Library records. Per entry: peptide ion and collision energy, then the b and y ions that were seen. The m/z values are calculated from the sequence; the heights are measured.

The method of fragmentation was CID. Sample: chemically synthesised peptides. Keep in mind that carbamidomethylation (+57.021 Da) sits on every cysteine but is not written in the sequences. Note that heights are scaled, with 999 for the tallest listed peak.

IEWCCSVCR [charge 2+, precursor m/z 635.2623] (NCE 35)
243.134 / 102 [b(2)+]; 261.129 / 6 [y(4)++];
335.150 / 108 [y(2)+]; 341.144 / 2 [y(5)++];
421.159 / 21 [y(6)++]; 429.213 / 56 [b(3)+];
434.218 / 52 [y(3)+]; 514.199 / 999 [y(7)++];
521.250 / 105 [y(4)+]; 578.720 / 35 [y(8)++];
589.244 / 73 [b(4)+]; 681.281 / 247 [y(5)+];
749.275 / 26 [b(5)+]; 836.307 / 17 [b(6)+];
841.311 / 259 [y(6)+]; 935.375 / 31 [b(7)+];
1027.391 / 386 [y(7)+]; 1095.406 / 27 [b(8)+];
1156.433 / 19 [y(8)+]

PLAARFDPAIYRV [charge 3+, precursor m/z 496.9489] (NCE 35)
211.144 / 79 [b(2)+]; 219.129 / 2 [y(3)++];
255.163 / 6 [b(5)++]; 274.187 / 3 [y(2)+];
275.671 / 3 [y(4)++]; 282.181 / 19 [b(3)+];
311.190 / 2 [y(5)++]; 353.218 / 7 [b(4)+];
359.716 / 61 [y(6)++]; 386.211 / 633 [b(7)++];
417.229 / 6 [y(7)++]; 434.737 / 14 [b(8)++];
437.251 / 42 [y(3)+]; 470.256 / 66 [b(9)++];
509.319 / 4 [b(5)+]; 526.798 / 13 [b(10)++];
550.335 / 58 [y(4)+]; 568.814 / 9 [y(9)++];
604.333 / 83 [y(10)++]; 608.330 / 4 [b(11)++];
621.372 / 23 [y(5)+]; 639.851 / 999 [y(11)++];
656.388 / 5 [b(6)+]; 686.380 / 26 [b(12)++];
696.393 / 299 [y(12)++]; 718.425 / 433 [y(6)+];
771.415 / 32 [b(7)+]; 833.452 / 1 [y(7)+];
868.468 / 1 [b(8)+]; 939.505 / 12 [b(9)+];
980.520 / 3 [y(8)+]; 1052.589 / 1 [b(10)+]

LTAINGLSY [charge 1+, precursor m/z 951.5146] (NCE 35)
269.113 / 4 [y(2)+]; 286.176 / 22 [b(3)+];
382.197 / 40 [y(3)+]; 399.260 / 58 [b(4)+];
439.219 / 125 [y(4)+]; 513.303 / 139 [b(5)+];
553.262 / 999 [y(5)+]; 570.325 / 339 [b(6)+];
666.346 / 970 [y(6)+]; 683.409 / 693 [b(7)+];
737.383 / 219 [y(7)+]; 770.441 / 489 [b(8)+];
838.430 / 25 [y(8)+]